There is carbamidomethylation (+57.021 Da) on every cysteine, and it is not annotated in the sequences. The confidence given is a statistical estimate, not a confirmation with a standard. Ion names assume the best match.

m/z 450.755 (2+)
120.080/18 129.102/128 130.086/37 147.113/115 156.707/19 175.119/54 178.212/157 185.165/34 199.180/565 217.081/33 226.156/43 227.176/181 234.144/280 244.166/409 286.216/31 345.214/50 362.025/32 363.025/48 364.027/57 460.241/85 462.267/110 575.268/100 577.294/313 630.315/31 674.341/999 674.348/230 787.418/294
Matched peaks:
y1 +K	147.113
y2 +P	244.166
y3 +T	345.214
y4 +D	460.241
y5 +D	575.268
y6 +V	674.341
y7 +L	787.418
b2 +IL	227.176
y1-H2O	129.102
y1-NH3	130.086
y2-H2O	226.156
a2	199.180
internal DT	217.081
Peptide: ILVDDTPK [firm, 99%]
Formula: C40H69N9O14; Calculated monoisotopic mass: 899.4964 Da; Matched intensity: 68%; Backbone bonds with an ion: 7 of 7; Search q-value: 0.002; Source protein: Damage-control phosphatase ARMT1 (LOC113505543, A0A7E5WTF8); Organism: Trichoplusia ni; Observed mass: 899.495 Da; Residues the ladder does not order: none

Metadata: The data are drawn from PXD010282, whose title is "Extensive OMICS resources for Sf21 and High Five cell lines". Species listed for the study: Spodoptera frugiperda and Trichoplusia ni. The sample: strain: High Five; material: cells; extract: tryptic peptides, high pH reversed-phase prefractionated; method: MaxQuant Andromeda peak list, HCD FTMS. The sample was digested using trypsin. Fragment peaks have been charge-reduced to 1+ wherever their charge could be determined.